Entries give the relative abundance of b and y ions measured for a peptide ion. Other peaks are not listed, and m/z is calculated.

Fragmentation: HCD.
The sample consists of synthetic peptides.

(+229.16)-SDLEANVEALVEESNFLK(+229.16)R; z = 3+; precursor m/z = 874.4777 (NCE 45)
175.119 23 y1
317.202 10 b1
323.234 1 y3(2+)
396.768 1 y4(2+)
432.229 78 b2
497.306 5 y6(2+)
532.377 4 y2
545.313 36 b3
561.827 2 y7(2+)
626.348 2 y8(2+)
645.461 3 y3
674.356 91 b4
675.883 2 y9(2+)
745.393 55 b5
767.943 1 y11(2+)
792.529 4 y4
832.464 5 y12(2+)
859.436 100 b6
906.572 3 y5
958.504 16 b7
993.604 12 y6
1087.547 19 b8
1095.602 3 y17(2+)
1122.647 8 y7
1158.584 10 b9
1251.689 10 y8
1271.668 2 b10
1350.758 8 y9
1463.842 4 y10
1534.879 4 y11
1663.922 3 y12

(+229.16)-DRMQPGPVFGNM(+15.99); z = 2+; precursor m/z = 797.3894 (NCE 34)
166.053 54 y1
280.096 24 y2
337.118 11 y3
345.197 33 b1
457.739 67 b6(2+)
484.186 12 y4
501.298 21 b2
506.266 86 b7(2+)
555.800 100 b8(2+)
629.334 49 b9(2+)
632.339 17 b3
657.845 45 b10(2+)
680.307 4 y6
714.866 44 b11(2+)
737.329 1 y7
760.397 46 b4
834.381 6 y8
857.450 4 b5
914.472 24 b6
1011.524 4 b7
1110.593 17 b8
1257.661 6 b9
1314.683 5 b10
1428.726 2 b11

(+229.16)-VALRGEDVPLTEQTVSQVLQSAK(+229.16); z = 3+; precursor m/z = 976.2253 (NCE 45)
329.239 17 b1
335.234 3 b4(2+)
376.276 47 y1
400.276 17 b2
428.266 10 b6(2+)
447.313 26 y2
485.780 100 b7(2+)
513.360 11 b3
534.345 41 y3
535.314 19 b8(2+)
583.840 27 b9(2+)
640.382 18 b10(2+)
645.385 12 y10(2+)
662.403 19 y4
669.461 4 b4
690.906 12 b11(2+)
755.427 16 b12(2+)
775.488 21 y5
819.457 14 b13(2+)
855.525 6 b6
869.980 4 b14(2+)
874.556 7 y6
1036.575 2 y17(2+)
1069.620 15 b8
1089.646 4 y8
1279.757 6 b10
1380.805 3 b11
1509.847 4 b12

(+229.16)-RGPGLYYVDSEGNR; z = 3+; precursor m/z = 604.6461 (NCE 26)
175.119 10 y1
346.183 13 y3
355.729 3 b5(2+)
437.261 12 b6(2+)
518.792 23 b7(2+)
562.258 42 y5
568.327 24 b8(2+)
625.840 100 b9(2+)
677.285 22 y6
710.451 2 b5
733.878 31 b11(2+)
776.353 12 y7
819.410 17 b13(2+)
873.514 3 b6
939.417 8 y8
1036.578 2 b7
1102.480 3 y9

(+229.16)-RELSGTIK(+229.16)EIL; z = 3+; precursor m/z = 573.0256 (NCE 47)
132.102 31 y1
193.639 49 b1(2+)
245.186 14 y2
258.161 55 b2(2+)
314.703 12 b3(2+)
358.219 16 b4(2+)
386.271 100 b1
386.729 32 b5(2+)
437.253 77 b6(2+)
493.795 36 b7(2+)
515.314 33 b2
628.398 11 b3
672.424 30 b8(2+)
715.430 14 b4
731.486 32 y4
736.945 12 b9(2+)
772.451 19 b5
844.570 5 y5
873.499 39 b6
986.583 31 b7
1002.640 5 y7
1089.672 2 y8